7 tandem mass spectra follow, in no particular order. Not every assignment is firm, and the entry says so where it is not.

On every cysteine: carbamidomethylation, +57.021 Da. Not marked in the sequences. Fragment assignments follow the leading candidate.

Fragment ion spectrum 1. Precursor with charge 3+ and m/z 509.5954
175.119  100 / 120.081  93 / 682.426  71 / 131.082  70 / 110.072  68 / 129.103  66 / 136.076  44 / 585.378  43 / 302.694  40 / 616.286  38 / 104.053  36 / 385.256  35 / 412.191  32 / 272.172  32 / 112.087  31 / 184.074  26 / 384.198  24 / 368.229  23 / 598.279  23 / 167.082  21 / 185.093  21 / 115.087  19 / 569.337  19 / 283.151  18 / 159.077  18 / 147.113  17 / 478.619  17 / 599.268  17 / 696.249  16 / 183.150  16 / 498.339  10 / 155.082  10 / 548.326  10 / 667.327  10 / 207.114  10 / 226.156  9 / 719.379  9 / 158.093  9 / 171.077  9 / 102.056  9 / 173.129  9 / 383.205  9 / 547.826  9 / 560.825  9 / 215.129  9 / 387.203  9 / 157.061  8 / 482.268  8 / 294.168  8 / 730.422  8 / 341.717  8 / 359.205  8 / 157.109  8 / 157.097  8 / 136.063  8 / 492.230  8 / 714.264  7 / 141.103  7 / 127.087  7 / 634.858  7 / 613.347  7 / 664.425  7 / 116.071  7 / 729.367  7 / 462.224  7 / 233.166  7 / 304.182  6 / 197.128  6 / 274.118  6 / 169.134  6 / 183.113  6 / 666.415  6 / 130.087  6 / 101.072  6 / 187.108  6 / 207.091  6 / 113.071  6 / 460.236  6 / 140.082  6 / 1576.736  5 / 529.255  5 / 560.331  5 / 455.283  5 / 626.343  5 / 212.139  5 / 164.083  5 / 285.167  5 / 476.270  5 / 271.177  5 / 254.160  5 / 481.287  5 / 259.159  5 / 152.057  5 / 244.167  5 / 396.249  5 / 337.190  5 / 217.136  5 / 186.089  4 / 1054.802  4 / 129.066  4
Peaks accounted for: y1 +R at 175.12, y3 +PL at 385.26, y4 +L at 498.34, y5 +S at 585.38, y6 +P at 682.43, y6^2 at 341.72, b2 +RF at 304.18, y1-H2O at 157.11, y1-NH3 at 158.09, y2-NH3 at 271.18, y3-NH3 at 368.23, b4-H2O at 460.24, b6-H2O at 714.26, imm. R-NH3 at 112.09, imm. F at 120.08
Likeliest peptide: RFSSS[Phospho]SLPSLPLR
Match probability: 0.30
Close rivals: RFS[Phospho]SSSLPSLPLR, probability 0.30; RFSS[Phospho]SSLPSLPLR, probability 0.20; RFSSSS[Phospho]LPSLPLR, probability 0.15
The site of the modification is ambiguous.
From protein: Conidial development protein fluffy (fl, O13360) | Precursor neutral mass: 1525.764 Da

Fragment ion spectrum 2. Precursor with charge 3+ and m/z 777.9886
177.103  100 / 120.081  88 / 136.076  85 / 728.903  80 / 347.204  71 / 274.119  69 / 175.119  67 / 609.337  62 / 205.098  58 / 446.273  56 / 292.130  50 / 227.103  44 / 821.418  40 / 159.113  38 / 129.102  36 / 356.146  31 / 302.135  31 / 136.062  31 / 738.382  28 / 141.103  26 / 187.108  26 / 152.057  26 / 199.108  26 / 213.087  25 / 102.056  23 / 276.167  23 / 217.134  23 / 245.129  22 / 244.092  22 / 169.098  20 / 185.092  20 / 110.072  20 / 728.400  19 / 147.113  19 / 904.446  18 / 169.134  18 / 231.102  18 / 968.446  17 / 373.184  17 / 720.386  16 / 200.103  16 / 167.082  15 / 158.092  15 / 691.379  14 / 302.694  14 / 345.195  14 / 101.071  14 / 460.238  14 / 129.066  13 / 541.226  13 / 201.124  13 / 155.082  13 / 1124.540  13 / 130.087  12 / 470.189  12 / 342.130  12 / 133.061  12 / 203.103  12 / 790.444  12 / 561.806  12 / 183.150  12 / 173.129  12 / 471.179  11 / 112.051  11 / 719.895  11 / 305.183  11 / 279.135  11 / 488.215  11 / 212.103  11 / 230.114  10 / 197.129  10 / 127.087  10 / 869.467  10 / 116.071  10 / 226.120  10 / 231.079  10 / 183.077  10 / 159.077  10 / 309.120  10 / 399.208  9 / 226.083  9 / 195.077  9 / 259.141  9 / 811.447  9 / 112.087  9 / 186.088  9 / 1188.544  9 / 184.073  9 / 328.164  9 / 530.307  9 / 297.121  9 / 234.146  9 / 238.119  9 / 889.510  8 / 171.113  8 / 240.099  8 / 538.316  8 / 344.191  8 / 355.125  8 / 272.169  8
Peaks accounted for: y1 +R at 175.12, y2 +T at 276.17, y3 +A at 347.20, y4 +V at 446.27, y5 +Y at 609.34, y6 +E at 738.38, b2 +GF at 205.10, b3 +S at 292.13, y1-NH3 at 158.09, y2-NH3 at 259.14, y7-H3PO4 at 821.42, y8-H3PO4 at 968.45, y10-H3PO4 at 1188.54, b3-H2O at 274.12, b4-H2O at 373.18, b5-H2O at 488.22, a2 at 177.10, int AG-CO at 101.07, int AG at 129.07, int SV-CO at 159.11, int SV-H2O at 169.10, int VA at 171.11, int DP-CO at 185.09, int NA at 186.09, int SV at 187.11, int PE-CO at 199.11, int DP at 213.09, int EN-H2O at 226.08, int PE at 227.10, int EN at 244.09, int SVD at 302.14, int DPE at 342.13, int PEE at 356.15, int PEEN at 470.19, int PEENA at 541.23, imm. E at 102.06, imm. R-NH3 at 112.09, imm. F at 120.08, imm. Y at 136.08
Likeliest peptide: GFSVDPEENAGYM[Oxidation]T[Phospho]EYVATR
Match probability: 0.99
Calculated monoisotopic mass: 2330.9403 Da | Cleavages seen: 8 of 19 | From protein: Mitogen-activated protein kinase (mak-1, Q7RVR1) | Precursor neutral mass: 2330.944 Da

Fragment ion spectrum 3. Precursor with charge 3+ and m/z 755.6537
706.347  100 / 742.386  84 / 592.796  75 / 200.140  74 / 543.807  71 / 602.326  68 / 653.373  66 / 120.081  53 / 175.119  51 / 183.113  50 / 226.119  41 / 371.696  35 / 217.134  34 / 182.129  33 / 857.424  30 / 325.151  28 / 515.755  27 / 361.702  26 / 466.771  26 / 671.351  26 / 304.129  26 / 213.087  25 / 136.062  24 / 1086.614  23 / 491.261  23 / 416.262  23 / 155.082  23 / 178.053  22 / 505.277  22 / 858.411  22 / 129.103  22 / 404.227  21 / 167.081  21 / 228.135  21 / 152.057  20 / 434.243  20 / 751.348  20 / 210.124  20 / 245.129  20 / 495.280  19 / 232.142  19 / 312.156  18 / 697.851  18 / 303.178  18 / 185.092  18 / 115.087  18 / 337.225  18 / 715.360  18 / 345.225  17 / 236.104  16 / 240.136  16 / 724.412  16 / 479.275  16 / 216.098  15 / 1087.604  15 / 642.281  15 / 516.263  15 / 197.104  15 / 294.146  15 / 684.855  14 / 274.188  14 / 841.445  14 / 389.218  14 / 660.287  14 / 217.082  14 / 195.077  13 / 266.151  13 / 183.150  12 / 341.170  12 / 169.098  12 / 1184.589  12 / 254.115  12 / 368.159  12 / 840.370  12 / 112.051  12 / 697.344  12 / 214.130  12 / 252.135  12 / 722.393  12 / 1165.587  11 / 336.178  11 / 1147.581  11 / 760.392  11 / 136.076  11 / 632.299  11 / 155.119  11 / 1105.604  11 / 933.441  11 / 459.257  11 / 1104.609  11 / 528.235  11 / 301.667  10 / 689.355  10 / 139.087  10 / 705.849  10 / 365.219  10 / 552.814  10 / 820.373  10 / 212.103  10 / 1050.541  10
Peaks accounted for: y1 +R at 175.12, y2 +G at 232.14, y3 +A at 303.18, y4 +T at 404.23, y5 +T at 505.28, y6 +P at 602.33, y6^2 at 301.67, y8 +AS[Phospho] at 840.37, b6 at 660.29, y2-H2O at 214.13, y7-H3PO4 at 671.35, y7-H3PO4^2 at 336.18, y8-H3PO4 at 742.39, y8-H3PO4^2 at 371.70, y9-H3PO4 at 841.45, y13-H3PO4^2 at 632.30, b2-H2O at 213.09, b3-H2O at 312.16, b5-H2O at 528.24, b6-H2O at 642.28, imm. F at 120.08
Likeliest peptide: ETVDTNPFPS[Phospho]SAVAS[Phospho]PTTAGR
Match probability: 0.50
Close rivals: ETVDTNPFPSS[Phospho]AVAS[Phospho]PTTAGR, probability 0.40
The site of the modification is ambiguous.
From protein: GYF domain-containing protein (NCU09657, Q7S266) | Precursor neutral mass: 2263.939 Da

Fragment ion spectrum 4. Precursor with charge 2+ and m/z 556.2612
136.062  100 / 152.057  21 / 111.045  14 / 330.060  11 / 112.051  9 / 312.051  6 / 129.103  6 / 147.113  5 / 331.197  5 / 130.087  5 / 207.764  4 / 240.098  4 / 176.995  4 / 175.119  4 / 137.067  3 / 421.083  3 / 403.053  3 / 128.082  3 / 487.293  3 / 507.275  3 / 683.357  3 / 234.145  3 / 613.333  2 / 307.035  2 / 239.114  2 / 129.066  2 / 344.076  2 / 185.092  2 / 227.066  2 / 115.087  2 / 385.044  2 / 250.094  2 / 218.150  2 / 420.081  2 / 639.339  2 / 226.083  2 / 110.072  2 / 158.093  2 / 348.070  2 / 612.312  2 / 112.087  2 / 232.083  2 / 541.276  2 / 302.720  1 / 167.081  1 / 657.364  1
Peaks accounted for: y1 +K at 147.11, y2 +S at 234.15, y3 +P at 331.20, y1-H2O at 129.10, y1-NH3 at 130.09, b5-H3PO4 at 541.28, b6-H3PO4 at 612.31, b7-H3PO4 at 683.36, precursor-H3PO4^2 at 507.28, imm. R-NH3 at 112.09
Likeliest peptide: RTS[Phospho]VDAAPSK
Match probability: 0.50
Close rivals: RT[Phospho]SVDAAPSK, probability 0.35
The site of the modification is ambiguous.
From protein: HTH La-type RNA-binding domain-containing protein (NCU02720, Q7SGC9) | Precursor neutral mass: 1110.508 Da

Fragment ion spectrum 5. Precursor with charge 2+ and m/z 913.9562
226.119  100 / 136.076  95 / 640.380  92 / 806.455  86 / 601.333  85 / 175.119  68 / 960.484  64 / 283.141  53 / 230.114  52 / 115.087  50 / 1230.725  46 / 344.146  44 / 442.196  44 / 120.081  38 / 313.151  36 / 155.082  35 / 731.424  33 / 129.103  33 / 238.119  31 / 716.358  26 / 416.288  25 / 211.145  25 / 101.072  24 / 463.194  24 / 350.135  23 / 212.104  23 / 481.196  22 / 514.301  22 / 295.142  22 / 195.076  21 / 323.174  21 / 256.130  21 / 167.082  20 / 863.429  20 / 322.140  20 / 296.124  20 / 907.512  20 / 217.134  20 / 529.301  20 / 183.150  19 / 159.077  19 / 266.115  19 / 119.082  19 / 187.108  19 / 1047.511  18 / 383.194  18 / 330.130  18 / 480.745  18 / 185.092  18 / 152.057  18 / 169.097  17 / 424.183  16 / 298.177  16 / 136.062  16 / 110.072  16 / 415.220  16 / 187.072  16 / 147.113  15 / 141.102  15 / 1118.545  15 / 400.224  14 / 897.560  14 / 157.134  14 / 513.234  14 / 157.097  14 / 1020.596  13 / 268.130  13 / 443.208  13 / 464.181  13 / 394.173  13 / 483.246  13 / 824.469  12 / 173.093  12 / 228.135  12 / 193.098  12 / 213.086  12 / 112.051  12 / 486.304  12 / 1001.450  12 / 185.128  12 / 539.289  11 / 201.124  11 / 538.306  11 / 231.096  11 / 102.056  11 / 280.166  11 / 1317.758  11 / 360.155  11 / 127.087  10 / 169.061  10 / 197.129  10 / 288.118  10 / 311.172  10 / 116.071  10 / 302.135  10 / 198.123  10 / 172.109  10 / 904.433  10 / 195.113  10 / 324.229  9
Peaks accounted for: y1 +R at 175.12, y4 +PLT at 486.30, y6 +PG at 640.38, y8 +PS[Phospho] at 904.43, b2 +EG at 187.07, y8-H3PO4 at 806.46, y9-H3PO4 at 907.51, y10-H3PO4 at 1020.60, y12-H3PO4 at 1230.73, y13-H3PO4 at 1317.76, b2-H2O at 169.06, b3-H2O at 266.12, b4-H2O at 394.17, a1 at 102.06, a2 at 159.08, a3 at 256.13, int SPL-H2O at 280.17, int GPQ at 283.14, int PQS-H2O at 295.14, int SPL at 298.18, int PQS at 313.15, int PLL at 324.23, imm. Q at 101.07
Likeliest peptide: EGPQSPLLTPS[Phospho]PGPLTR
Match probability: 0.85
Close rivals: EGPQSPLLT[Phospho]PSPGPLTR, probability 0.15
The site of the modification is ambiguous.
Calculated monoisotopic mass: 1825.8975 Da | Cleavages seen: 5 of 16 | From protein: UDP-glucose 6-dehydrogenase (NCU08228, Q7S3L5) | Precursor neutral mass: 1825.898 Da

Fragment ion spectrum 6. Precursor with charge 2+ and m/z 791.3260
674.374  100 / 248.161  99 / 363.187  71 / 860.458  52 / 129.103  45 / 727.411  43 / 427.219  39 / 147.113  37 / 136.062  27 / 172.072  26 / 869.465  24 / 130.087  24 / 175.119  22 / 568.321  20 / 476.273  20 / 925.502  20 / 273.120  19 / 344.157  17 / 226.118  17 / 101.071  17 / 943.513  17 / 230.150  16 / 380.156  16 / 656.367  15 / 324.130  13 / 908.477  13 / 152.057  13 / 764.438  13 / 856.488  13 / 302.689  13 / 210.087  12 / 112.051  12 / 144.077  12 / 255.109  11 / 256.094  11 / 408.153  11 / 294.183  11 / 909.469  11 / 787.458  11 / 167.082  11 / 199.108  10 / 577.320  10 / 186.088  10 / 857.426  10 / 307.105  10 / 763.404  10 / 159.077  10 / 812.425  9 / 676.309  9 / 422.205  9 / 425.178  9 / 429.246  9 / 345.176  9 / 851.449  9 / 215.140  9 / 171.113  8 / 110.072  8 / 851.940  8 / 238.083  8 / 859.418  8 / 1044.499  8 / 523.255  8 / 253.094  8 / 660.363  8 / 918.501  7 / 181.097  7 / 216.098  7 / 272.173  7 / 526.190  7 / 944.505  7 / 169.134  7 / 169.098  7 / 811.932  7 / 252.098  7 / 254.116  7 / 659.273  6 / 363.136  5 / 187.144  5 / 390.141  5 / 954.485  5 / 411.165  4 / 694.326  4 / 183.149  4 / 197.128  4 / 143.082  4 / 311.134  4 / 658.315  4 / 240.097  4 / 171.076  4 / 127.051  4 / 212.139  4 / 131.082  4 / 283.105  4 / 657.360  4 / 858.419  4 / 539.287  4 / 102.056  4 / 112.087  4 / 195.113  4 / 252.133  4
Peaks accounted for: y1 +K at 147.11, y2 +T at 248.16, y3 +D at 363.19, y4 +I at 476.27, y5 +T at 577.32, y6 +P at 674.37, y7 +L at 787.46, b2 +NG at 172.07, b3 +T at 273.12, y1-H2O at 129.10, y1-NH3 at 130.09, y2-H2O at 230.15, y3-H2O at 345.18, y6-H2O at 656.37, y9-H3PO4 at 943.51, b3-H2O at 255.11, b3-NH3 at 256.09, a2 at 144.08, int PTID at 427.22
Likeliest peptide: NGTS[Phospho]TSS[Phospho]LPTIDTK
Match probability: 0.65
Close rivals: NGTST[Phospho]SS[Phospho]LPTIDTK, probability 0.15; NGTS[Phospho]TS[Phospho]SLPTIDTK, probability 0.10
The site of the modification is ambiguous.
From protein: Serine/threonine-protein kinase nrc-2 (nrc-2, O42626) | Precursor neutral mass: 1580.637 Da

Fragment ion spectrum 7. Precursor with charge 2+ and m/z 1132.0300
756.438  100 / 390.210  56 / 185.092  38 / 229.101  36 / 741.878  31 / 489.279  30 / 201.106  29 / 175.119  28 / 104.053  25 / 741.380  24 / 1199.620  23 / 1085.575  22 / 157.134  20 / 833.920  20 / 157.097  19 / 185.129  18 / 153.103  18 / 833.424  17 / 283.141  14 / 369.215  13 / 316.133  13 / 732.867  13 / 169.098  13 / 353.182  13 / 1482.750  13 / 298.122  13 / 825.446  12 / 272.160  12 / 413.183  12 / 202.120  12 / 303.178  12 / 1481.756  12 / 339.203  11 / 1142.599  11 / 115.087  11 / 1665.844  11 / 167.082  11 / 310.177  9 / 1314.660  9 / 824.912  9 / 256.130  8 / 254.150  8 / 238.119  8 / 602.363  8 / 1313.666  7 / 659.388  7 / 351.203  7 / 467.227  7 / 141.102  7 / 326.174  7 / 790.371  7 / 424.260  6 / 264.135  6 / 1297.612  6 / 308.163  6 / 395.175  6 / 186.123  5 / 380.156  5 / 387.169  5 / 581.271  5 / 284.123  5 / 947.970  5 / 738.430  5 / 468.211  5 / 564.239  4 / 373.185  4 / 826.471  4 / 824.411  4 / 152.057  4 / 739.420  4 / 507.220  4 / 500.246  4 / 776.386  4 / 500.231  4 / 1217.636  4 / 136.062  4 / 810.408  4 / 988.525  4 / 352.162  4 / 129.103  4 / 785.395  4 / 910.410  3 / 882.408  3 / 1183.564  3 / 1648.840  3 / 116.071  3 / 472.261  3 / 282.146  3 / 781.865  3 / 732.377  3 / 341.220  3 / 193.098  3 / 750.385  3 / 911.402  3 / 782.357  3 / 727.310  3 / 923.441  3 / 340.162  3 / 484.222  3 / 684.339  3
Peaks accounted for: y1 +R at 175.12, y2 +Q at 303.18, y3 +S at 390.21, y4 +V at 489.28, y5 +L at 602.36, y6 +G at 659.39, y7 +P at 756.44, y8 +S[Phospho] at 923.44, y10 +PY at 1183.56, y12 +GG at 1297.61, y15^2 +PAN at 790.37, y17^2 +PS at 882.41, b2 +AI at 185.13, b3 +S at 272.16, b4 +P at 369.22, b5 +M at 500.25, b7 +PS at 684.34, y3-NH3 at 373.19, y7-H2O at 738.43, y7-NH3 at 739.42, y8-H3PO4 at 825.45, y9-H3PO4 at 988.53, y10-H3PO4 at 1085.58, y11-H3PO4 at 1142.60, y12-H3PO4 at 1199.62, y13-H3PO4 at 1313.67, y15-H3PO4 at 1481.76, y15-H3PO4^2 at 741.38, y15-NH3^2 at 781.87, y17-H3PO4 at 1665.84, y17-H3PO4^2 at 833.42, b3-H2O at 254.15, b4-H2O at 351.20, a2 at 157.13, a4 at 341.22, a5 at 472.26, int PA-CO at 141.10, int SP-CO at 157.10, int SP-H2O at 167.08, int PA at 169.10, int SP at 185.09, int PM-CO at 201.11, int PM at 229.10, int SPA-H2O at 238.12, int SPA at 256.13, int PSP-H2O at 264.14, int PSP at 282.15, int PAN at 283.14, int SPM-H2O at 298.12, int SPM at 316.13, int PANG at 340.16, int PSPA at 353.18, int SPMP at 413.18, int PSPAN at 467.23, imm. M at 104.05, y15-H3PO4^2 13C at 741.88, y17-H3PO4^2 13C at 833.92, y13-H3PO4 13C at 1314.66, y15-H3PO4 13C at 1482.75
Likeliest peptide: AISPMPSPANGGPYS[Phospho]PGLVSQR
Match probability: 0.99
Calculated monoisotopic mass: 2262.0504 Da | Cleavages seen: 15 of 21 | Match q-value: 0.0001 | From protein: Glucan synthesis regulatory protein (cot-2, P38678) | Precursor neutral mass: 2262.045 Da

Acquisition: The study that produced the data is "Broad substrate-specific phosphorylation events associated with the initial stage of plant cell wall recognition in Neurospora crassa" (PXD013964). The sample was obtained from Neurospora crassa. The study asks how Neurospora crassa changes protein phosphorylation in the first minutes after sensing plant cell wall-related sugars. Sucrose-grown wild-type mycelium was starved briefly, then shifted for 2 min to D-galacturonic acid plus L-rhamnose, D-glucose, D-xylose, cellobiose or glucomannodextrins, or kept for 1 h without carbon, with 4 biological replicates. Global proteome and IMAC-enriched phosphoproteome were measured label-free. Proteins were cut into peptides with trypsin. The instrument used was Q Exactive.